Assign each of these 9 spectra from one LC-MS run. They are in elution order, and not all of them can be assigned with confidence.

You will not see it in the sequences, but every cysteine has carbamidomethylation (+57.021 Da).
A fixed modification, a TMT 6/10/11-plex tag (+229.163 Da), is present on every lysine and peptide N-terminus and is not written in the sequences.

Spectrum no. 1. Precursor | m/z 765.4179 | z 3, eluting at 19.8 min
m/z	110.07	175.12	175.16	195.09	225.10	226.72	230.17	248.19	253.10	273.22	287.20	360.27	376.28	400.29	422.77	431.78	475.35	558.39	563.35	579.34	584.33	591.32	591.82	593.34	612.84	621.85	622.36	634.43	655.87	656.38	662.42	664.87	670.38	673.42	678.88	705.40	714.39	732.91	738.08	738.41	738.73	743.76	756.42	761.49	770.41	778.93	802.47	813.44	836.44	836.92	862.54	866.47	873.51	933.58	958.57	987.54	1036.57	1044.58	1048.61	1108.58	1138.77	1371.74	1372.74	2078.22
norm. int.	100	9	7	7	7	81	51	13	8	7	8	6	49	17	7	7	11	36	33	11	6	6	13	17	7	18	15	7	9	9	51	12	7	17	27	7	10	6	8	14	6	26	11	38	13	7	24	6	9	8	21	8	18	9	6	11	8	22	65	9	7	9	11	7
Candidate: GIYVVTADHGNAEDM[Oxidation]VK at M+1
ID confidence: 99%
Share of listed intensity explained: 72%
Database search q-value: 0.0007
Residues the ladder does not order: none
Fragment ions: 376.28 y1 | 475.35 y2 | 866.47 y5 | 1108.58 y8 | 287.20 b1 | 400.29 b2 | 563.35 b3 | 662.42 b4 | 761.49 b5 | 862.54 b6 | 933.58 b7 | 1048.61 b8 | 593.34 b9++ | 621.85 b10++ | 678.88 b11++ | 714.39 b12++ | 778.93 b13++ | 836.44 b14++ | 558.39 y3-CH4SO | 673.42 y4-CH4SO | 802.47 y5-CH4SO | 873.51 y6-CH4SO | 987.54 y7-CH4SO | 1044.58 y8-CH4SO | 584.33 b9-H2O++ | 612.84 b10-H2O++ | 670.38 b11-NH3++ | 705.40 b12-H2O++ | 770.41 b13-NH3++ | 634.43 a4 | 743.76 parent-CH4SO+++ | 195.09 internal-HG | 225.10 internal-DH-CO | 253.10 internal-DH | 110.07 imm. H | 230.17 whole tag | 622.36 b10++ isotope

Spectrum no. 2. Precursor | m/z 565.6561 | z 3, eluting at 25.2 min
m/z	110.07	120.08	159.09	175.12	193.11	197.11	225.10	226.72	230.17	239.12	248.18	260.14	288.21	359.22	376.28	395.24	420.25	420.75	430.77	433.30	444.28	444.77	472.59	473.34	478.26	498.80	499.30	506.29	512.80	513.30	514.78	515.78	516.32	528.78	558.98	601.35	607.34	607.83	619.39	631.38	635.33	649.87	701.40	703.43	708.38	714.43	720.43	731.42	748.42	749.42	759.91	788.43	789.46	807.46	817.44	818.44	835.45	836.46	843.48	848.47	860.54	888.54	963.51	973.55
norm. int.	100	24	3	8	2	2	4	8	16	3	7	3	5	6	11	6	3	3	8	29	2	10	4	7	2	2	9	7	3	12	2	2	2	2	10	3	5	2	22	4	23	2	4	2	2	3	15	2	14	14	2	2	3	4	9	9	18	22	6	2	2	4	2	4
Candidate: EFELSHTWGK at M+3
ID confidence: 99%
Share of listed intensity explained: 70%
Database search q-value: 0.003
Residues the ladder does not order: none
Fragment ions: 376.28 y1 | 433.30 y2 | 619.39 y3 | 720.43 y4 | 359.22 b1 | 506.29 b2 | 635.33 b3 | 748.42 b4 | 835.45 b5 | 420.25 y5-H2O++ | 817.44 b5-H2O | 607.34 a3 | 807.46 a5 | 558.98 parent-NH3+++ | 197.11 internal-SH-CO | 225.10 internal-SH | 239.12 internal-HT | 110.07 imm. H | 120.08 imm. F | 159.09 imm. W | 230.17 whole tag | 420.75 y5-H2O++ isotope | 749.42 b4 isotope | 818.44 b5-H2O isotope | 836.46 b5 isotope

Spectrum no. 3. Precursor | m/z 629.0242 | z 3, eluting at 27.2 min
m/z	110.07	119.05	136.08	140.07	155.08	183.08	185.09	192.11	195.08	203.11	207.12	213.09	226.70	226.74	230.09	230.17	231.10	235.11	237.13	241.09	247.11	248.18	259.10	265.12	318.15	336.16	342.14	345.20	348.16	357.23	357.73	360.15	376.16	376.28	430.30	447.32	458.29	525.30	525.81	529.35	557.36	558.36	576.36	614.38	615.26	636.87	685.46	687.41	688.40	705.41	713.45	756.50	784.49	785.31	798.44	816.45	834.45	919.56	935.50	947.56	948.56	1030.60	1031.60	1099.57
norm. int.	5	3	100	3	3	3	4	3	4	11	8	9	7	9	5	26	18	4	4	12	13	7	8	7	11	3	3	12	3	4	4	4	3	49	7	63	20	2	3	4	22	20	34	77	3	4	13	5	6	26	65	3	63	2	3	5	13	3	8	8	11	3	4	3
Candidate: DLVGVAYTEEEAK at M+3
ID confidence: 99%
Share of listed intensity explained: 88%
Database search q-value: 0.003
Residues the ladder does not order: none
Fragment ions: 376.28 y1 | 447.32 y2 | 576.36 y3 | 705.41 y4 | 834.45 y5 | 935.50 y6 | 345.20 b1 | 458.29 b2 | 557.36 b3 | 614.38 b4 | 713.45 b5 | 784.49 b6 | 947.56 b7 | 558.36 y3-H2O | 816.45 y5-H2O | 1030.60 b8-H2O | 430.30 a2 | 685.46 a5 | 756.50 a6 | 919.56 a7 | 203.11 internal-TE-CO | 207.12 internal-AY-CO | 213.09 internal-TE-H2O | 231.10 internal-TE | 235.11 internal-AY | 237.13 internal-YT-CO | 241.09 internal-EE-H2O | 247.11 internal-YT-H2O | 259.10 internal-EE | 265.12 internal-YT | 318.15 internal-AYT-H2O | 336.16 internal-AYT | 342.14 internal-TEE-H2O | 360.15 internal-TEE | 136.08 imm. Y | 230.17 whole tag | 948.56 b7 isotope | 1031.60 b8-H2O isotope

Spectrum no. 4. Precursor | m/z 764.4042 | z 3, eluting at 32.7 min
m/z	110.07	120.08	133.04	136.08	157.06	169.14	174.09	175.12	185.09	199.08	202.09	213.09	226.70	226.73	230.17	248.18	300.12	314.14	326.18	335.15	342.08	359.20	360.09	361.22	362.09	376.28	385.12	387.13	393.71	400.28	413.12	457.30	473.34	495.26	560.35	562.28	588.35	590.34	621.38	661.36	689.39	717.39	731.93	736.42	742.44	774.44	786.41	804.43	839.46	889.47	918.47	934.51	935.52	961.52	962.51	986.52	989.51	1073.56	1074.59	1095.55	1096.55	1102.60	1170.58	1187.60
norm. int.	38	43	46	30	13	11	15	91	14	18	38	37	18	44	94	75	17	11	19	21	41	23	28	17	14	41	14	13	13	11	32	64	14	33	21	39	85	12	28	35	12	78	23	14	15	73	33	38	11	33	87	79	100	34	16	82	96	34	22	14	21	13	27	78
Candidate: GLGMESNAINSPDLVNICR at M+2
ID confidence: 99%
Share of listed intensity explained: 60%
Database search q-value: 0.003
Residues the ladder does not order: G1-L2, N16-I17
Fragment ions: 175.12 y1 | 335.15 y2 | 562.28 y4 | 661.36 y5 | 774.44 y6 | 889.47 y7 | 986.52 y8 | 1073.56 y9 | 1187.60 y10 | 400.28 b2 | 457.30 b3 | 588.35 b4 | 717.39 b5 | 804.43 b6 | 918.47 b7 | 989.51 b8 | 1102.60 b9 | 1170.58 y10-NH3 | 786.41 b6-H2O | 560.35 a4 | 689.39 a5 | 961.52 a8 | 1074.59 a9 | 174.09 internal-SN-CO | 185.09 internal-SP | 202.09 internal-SN | 213.09 internal-PD | 300.12 internal-SPD | 326.18 internal-PDL | 133.04 imm. C(cam) | 230.17 whole tag

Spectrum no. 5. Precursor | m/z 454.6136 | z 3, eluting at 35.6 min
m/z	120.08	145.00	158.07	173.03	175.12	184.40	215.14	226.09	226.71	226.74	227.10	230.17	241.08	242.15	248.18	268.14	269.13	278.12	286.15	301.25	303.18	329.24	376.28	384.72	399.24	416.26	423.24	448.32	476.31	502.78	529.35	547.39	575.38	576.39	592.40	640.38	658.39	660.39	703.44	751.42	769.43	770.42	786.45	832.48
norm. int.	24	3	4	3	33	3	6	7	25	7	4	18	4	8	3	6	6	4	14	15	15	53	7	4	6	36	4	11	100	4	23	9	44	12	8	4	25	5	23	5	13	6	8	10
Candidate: VFVQEILQR at M+1
ID confidence: 90%
Share of listed intensity explained: 78%
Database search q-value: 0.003
Residues the ladder does not order: none
Fragment ions: 175.12 y1 | 303.18 y2 | 416.26 y3 | 529.35 y4 | 658.39 y5 | 786.45 y6 | 329.24 b1 | 476.31 b2 | 575.38 b3 | 703.44 b4 | 832.48 b5 | 286.15 y2-NH3 | 399.24 y3-NH3 | 640.38 y5-H2O | 384.72 y6-H2O++ | 301.25 a1 | 448.32 a2 | 547.39 a3 | 242.15 internal-LQ | 120.08 imm. F | 230.17 whole tag | 576.39 b3 isotope

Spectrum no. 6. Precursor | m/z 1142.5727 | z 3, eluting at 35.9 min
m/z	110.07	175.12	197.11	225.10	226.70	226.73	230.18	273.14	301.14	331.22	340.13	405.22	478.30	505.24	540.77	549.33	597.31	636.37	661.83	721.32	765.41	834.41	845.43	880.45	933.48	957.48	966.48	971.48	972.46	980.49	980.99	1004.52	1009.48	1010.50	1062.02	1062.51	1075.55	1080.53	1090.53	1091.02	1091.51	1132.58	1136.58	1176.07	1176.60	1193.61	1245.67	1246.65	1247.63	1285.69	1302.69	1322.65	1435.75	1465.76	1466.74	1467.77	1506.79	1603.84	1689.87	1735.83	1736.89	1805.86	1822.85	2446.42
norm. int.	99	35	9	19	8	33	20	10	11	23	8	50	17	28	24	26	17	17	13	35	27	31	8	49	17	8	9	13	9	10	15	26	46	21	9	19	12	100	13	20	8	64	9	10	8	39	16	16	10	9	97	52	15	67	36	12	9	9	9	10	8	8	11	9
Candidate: TFASEDEAIELANDSHYGLGAAVISNDTER at M+1
ID confidence: 95%
Share of listed intensity explained: 85%
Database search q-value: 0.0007
Residues the ladder does not order: N13-D14, S25-D27, T28-E29
Fragment ions: 175.12 y1 | 405.22 y3 | 721.32 y6 | 834.41 y7 | 933.48 y8 | 1004.52 y9 | 1075.55 y10 | 1132.58 y11 | 1245.67 y12 | 1302.69 y13 | 1465.76 y14 | 1689.87 y16 | 845.43 y16++ | 331.22 b1 | 478.30 b2 | 549.33 b3 | 636.37 b4 | 765.41 b5 | 880.45 b6 | 1009.48 b7 | 1080.53 b8 | 1193.61 b9 | 1322.65 b10 | 1435.75 b11 | 1506.79 b12 | 1735.83 b14 | 1822.85 b15 | 980.49 b16++ | 1062.02 b17++ | 1090.53 b18++ | 1285.69 y13-NH3 | 1062.51 b8-H2O | 1805.86 b15-NH3 | 971.48 b16-H2O++ | 1136.58 parent-NH3+++ | 197.11 internal-SH-CO | 225.10 internal-SH | 273.14 internal-HY-CO | 301.14 internal-HY | 340.13 internal-DSH | 110.07 imm. H | 230.18 whole tag | 980.99 b16++ isotope | 1010.50 b7 isotope | 1091.02 b18++ isotope | 1091.51 b18++ 2nd isotope | 1466.74 y14 isotope

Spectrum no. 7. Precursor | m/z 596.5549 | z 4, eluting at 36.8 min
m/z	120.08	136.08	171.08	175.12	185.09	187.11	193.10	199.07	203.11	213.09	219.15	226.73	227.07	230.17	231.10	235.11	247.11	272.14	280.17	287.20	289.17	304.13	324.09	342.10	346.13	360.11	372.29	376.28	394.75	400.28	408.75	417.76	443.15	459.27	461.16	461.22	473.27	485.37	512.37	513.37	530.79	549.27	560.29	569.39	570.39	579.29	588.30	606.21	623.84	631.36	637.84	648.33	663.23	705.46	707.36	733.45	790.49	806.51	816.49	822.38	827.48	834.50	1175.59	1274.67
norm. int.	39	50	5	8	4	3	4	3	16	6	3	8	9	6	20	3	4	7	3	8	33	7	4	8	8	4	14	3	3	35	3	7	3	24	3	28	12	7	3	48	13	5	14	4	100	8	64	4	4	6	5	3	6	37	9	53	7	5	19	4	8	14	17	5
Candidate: GILGYTE[Dehydrated]DDVVSTDFVGDNR
ID confidence: 60%
Other contenders: GILGYTED[Dehydrated]DVVSTDFVGDNR (prob. 15%); GILGYT[Dehydrated]EDDVVSTDFVGDNR (prob. 10%)
Same sequence; the site is what is uncertain.
Fragment ions under the best match: 175.12 y1 | 289.17 y2 | 461.22 y4 | 560.29 y5 | 707.36 y6 | 822.38 y7 | 287.20 b1 | 400.28 b2 | 513.37 b3 | 570.39 b4 | 733.45 b5 | 834.50 b6 | 1175.59 b9 | 1274.67 b10 | 272.14 y2-NH3 | 816.49 b6-H2O | 372.29 a2 | 485.37 a3 | 705.46 a5 | 806.51 a6 | 185.09 internal-TE[Dehydrated]-CO | 187.11 internal-VS | 199.07 internal-E[Dehydrated]D-CO | 213.09 internal-TE[Dehydrated] | 227.07 internal-E[Dehydrated]D | 324.09 internal-E[Dehydrated]DD-H2O | 342.10 internal-E[Dehydrated]DD | 443.15 internal-TE[Dehydrated]DD | 120.08 imm. F | 136.08 imm. Y | 230.17 whole tag

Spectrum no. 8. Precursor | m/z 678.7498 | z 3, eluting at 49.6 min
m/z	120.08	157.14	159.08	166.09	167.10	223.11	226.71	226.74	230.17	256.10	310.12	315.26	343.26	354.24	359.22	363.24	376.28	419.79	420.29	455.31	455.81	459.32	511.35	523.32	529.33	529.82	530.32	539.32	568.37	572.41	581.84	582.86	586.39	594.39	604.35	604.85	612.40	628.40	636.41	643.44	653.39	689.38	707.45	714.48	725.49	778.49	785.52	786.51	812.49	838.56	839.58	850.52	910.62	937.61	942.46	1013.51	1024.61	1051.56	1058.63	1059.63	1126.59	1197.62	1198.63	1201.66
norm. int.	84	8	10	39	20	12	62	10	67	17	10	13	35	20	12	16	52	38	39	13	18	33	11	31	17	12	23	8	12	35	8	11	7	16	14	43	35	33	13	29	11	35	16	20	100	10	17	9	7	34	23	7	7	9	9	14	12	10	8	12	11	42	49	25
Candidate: IPATLIADSAAAALM[Oxidation]K at M+3
ID confidence: 99%
Share of listed intensity explained: 36%
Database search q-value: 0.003
Residues the ladder does not order: P2-A3, I6-A12, A13-L14
Fragment ions: 376.28 y1 | 523.32 y2 | 707.45 y4 | 343.26 b1 | 511.35 b3 | 612.40 b4 | 725.49 b5 | 459.32 y2-CH4SO | 572.41 y3-CH4SO | 643.44 y4-CH4SO | 714.48 y5-CH4SO | 785.52 y6-CH4SO | 1058.63 y9-CH4SO | 594.39 b4-H2O | 315.26 a1 | 230.17 whole tag | 1059.63 y9-CH4SO isotope

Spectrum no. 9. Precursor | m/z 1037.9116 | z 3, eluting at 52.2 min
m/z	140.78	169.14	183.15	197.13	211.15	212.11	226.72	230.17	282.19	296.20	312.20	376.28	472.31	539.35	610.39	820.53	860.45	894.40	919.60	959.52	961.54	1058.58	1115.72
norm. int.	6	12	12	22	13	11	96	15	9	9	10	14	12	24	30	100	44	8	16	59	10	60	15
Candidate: LEWSDVVPLTQDDGPNPVVPIAYK at M+1
ID confidence: 50%
Other contenders: LEWSDVVPLTQDDGPN[Deamidated]PVVPIAYK (prob. 30%); LEWSDVVPLTQ[Deamidated]DDGPNPVVPIAYK (prob. 10%)
The extra dalton could be deamidation or an isotope peak.
Fragment ions under the best match: 376.28 y1 | 539.35 y2 | 610.39 y3 | 820.53 y5 | 919.60 y6 | 1115.72 y8 | 472.31 b2 | 860.45 b5 | 959.52 b6 | 1058.58 b7 | 169.14 internal-VP-CO | 183.15 internal-PL-CO | 197.13 internal-VP | 211.15 internal-PL | 212.11 internal-PN | 282.19 internal-PIA | 296.20 internal-VVP | 312.20 internal-PLT | 230.17 whole tag

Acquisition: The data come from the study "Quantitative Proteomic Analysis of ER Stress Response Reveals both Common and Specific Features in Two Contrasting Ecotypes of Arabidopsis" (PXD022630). Organism(s): Arabidopsis thaliana. Experimental condition: material: whole seedlings. The peptides result from digestion with trypsin. Spectra from Q Exactive, fragmentation method HCD.